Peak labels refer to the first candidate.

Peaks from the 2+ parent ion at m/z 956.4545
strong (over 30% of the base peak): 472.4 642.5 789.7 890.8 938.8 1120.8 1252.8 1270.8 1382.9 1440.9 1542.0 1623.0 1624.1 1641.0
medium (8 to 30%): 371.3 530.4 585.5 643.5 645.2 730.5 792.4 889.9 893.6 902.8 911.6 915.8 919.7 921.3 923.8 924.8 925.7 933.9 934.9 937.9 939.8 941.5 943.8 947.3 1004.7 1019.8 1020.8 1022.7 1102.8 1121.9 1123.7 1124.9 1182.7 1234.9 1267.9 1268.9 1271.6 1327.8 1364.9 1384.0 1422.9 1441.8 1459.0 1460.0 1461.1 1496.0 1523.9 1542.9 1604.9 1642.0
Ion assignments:
y3+ +VPR: 371.3
y4+ +T: 472.4
y5+ +L: 585.5
y6+ +G: 642.5
y7+ +F: 789.7
y8+ +T: 890.8
y9+ +E: 1019.8
y10+ +T: 1120.8
y11+ +M(ox): 1267.9
y12+ +D: 1382.9
y13+ +I: 1496.0
b5+: 530.4
b7+ +DM(ox): 792.4
b8+ +T: 893.6
b9+ +E: 1022.7
b10+ +T: 1123.7
b11+ +F: 1270.8
b12+ +G: 1327.8
b13+ +L: 1440.9
b14+ +T: 1542.0
b15+ +V: 1641.0
y10-H2O+: 1102.8
y12-H2O+: 1364.9
b9-H2O+: 1004.7
b11-H2O+: 1252.8
b13-H2O+: 1422.9
b14-H2O+: 1523.9
b15-H2O+: 1623.0
y6+ isotope: 643.5
y9+ isotope: 1020.8
y10+ isotope: 1121.9
y11+ isotope: 1268.9
b11+ isotope: 1271.6
y12+ isotope: 1384.0
b13+ isotope: 1441.8
b14+ isotope: 1542.9
b15-H2O+ isotope: 1624.1
b15+ isotope: 1642.0
Sequence: SAEEIDM(ox)TETFGLTVPR
Probability correct: 99%
Formula: C81H130N20O31S; Calculated monoisotopic mass: 1910.8932 Da; Error: +0.7 ppm; Share of listed intensity explained: 70%; Cleavages seen: 12 of 16; Observed mass: 1910.894 Da; Residues whose order the peaks leave open: S1-E4, P16-R17

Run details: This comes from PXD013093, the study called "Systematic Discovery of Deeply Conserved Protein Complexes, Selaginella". The sample derives from Selaginella moellendorffii. Sample conditions: run type: fraction series; material: green tissue; extract: native protein extract, size exclusion chromatography; fraction: SEC fraction 05. Enzyme used for proteolysis: trypsin. Tandem mass spectra were obtained on Orbitrap Fusion Lumos. Fragment masses are of low resolution, good to about 0.5 m/z.